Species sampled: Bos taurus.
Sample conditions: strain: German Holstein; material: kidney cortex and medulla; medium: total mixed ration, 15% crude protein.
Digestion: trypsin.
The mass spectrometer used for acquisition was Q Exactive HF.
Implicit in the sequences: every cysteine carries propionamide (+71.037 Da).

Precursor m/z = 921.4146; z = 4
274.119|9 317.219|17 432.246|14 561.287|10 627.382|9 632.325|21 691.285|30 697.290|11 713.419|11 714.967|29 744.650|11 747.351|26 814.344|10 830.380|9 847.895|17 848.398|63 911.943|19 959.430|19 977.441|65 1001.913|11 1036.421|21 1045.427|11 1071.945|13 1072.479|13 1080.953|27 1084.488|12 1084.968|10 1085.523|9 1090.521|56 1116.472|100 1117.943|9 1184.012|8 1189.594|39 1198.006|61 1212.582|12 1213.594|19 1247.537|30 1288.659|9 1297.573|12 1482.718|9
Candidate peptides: {"FPTSLGGHGSDAM[Oxidation]HTDPDYSAAYVVLETDAEDGLK": "90%"}
Mods: oxidation on M13
Molecular formula: C159H236N40O59S
Theoretical neutral mass: 3681.6417 Da
Matched intensity: 75%
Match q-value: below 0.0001
Protein's organism: Bos taurus
Stretches of unproven order: F1-D16, P17-Y19, G33-K35
Assignments:
274.119|9[?] 317.219|17[y_3] 432.246|14[y_4] 561.287|10[y_5] 627.382|9[?] 632.325|21[y_6] 691.285|30[?] 697.290|11[b_20+++] 713.419|11[?] 714.967|29[?] 744.650|11[b_22+++] 747.351|26[y_7] 814.344|10[b_16++] 830.380|9[y_8-H2O] 847.895|17[?] 848.398|63[y_8] 911.943|19[?] 959.430|19[y_9-H2O] 977.441|65[y_9] 1001.913|11[b_19++] 1036.421|21[b_20-H2O++] 1045.427|11[b_20++] 1071.945|13[b_21-H2O++] 1072.479|13[?] 1080.953|27[b_21++] 1084.488|12[b_31+++] 1084.968|10[?] 1085.523|9[?] 1090.521|56[y_10] 1116.472|100[b_22++] 1117.943|9[?] 1184.012|8[?] 1189.594|39[y_11] 1198.006|61[b_23++] 1212.582|12[?] 1213.594|19[?] 1247.537|30[b_24++] 1288.659|9[y_12] 1297.573|12[?] 1482.718|9[?]